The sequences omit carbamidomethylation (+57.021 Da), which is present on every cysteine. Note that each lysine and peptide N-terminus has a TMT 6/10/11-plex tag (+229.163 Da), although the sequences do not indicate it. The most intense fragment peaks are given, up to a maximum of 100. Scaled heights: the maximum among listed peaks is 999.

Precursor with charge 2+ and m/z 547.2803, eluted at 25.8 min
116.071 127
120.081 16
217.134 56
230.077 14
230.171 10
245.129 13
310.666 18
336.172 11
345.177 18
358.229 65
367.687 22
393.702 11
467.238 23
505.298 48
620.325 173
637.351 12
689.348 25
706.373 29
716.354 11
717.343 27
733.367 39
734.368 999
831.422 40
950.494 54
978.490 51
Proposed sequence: QFDNPFP
Reliability: confident
Elemental formula: C49[13C]4H73N10[15N]O14 | Share of listed intensity explained: 88% | Backbone bonds with an ion: 6 of 6 | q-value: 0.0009 | Source protein: Uncharacterized protein (CHLRE_06g260950v5, A0A2K3DMQ6) | Protein's organism: Chlamydomonas reinhardtii | Observed mass: 1092.546 Da | Stretches of unproven order: none
Ions assigned:
734.368  b4
620.325  b3
116.071  y1
358.229  b1
950.494  a6
978.490  b6
505.298  b2
831.422  b5
706.373  a4
717.343  b4-NH3
120.081  imm. F
230.077  int(DN)
245.129  y2-H2O
716.354  b4-H2O
230.171  whole tag

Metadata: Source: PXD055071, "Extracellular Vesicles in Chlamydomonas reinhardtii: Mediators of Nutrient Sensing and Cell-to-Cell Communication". The sample was taken from Chlamydomonas reinhardtii. Sample details: material: extracellular vesicles from culture medium. Peptides were generated by digestion with trypsin. Spectra from Orbitrap Fusion, fragmentation method HCD.